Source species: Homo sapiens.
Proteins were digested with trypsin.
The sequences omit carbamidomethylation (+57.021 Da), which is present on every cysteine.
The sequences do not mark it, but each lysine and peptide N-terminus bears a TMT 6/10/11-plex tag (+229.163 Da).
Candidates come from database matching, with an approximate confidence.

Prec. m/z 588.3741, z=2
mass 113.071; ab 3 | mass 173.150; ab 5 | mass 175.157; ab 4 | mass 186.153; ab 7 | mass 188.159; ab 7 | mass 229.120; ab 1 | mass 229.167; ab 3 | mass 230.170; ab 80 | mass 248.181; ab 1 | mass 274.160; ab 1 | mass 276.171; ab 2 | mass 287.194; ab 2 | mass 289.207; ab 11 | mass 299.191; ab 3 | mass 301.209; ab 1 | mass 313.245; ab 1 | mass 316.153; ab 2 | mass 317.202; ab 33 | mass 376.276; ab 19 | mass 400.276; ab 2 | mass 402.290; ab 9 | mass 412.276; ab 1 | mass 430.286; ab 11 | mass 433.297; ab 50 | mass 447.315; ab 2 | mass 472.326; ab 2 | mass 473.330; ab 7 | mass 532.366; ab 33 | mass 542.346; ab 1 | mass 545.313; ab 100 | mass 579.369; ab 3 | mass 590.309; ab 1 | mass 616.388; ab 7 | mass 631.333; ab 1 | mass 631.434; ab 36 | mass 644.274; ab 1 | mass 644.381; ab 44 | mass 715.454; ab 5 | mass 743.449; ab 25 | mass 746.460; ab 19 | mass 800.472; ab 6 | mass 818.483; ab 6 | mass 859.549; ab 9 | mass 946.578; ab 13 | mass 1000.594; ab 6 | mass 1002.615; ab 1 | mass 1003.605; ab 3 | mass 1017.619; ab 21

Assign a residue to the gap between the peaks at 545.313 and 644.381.
The match is valine (V): gap 99.068, residue mass 99.068.

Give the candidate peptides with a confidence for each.
SLDVVGK
Assignment confidence: firm

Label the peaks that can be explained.
  229.120 int LD
  230.170 whole tag
  289.207 a1
  317.202 b1
  376.276 y1
  402.290 a2
  412.276 b2-H2O
  430.286 b2
  433.297 y2
  532.366 y3
  545.313 b3
  579.369 precursor-H2O++
  616.388 a4
  631.434 y4
  644.381 b4
  715.454 a5
  743.449 b5
  746.460 y5
  800.472 b6
  859.549 y6

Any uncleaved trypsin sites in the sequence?
No site was missed.

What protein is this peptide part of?
5'-AMP-activated protein kinase catalytic subunit alpha-2 (PRKAA2, P54646), residues 54 to 60 (not unique: other genes encoding it, 1).

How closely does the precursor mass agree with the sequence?
With a calculated m/z of 588.3736, the error comes to +0.8 ppm.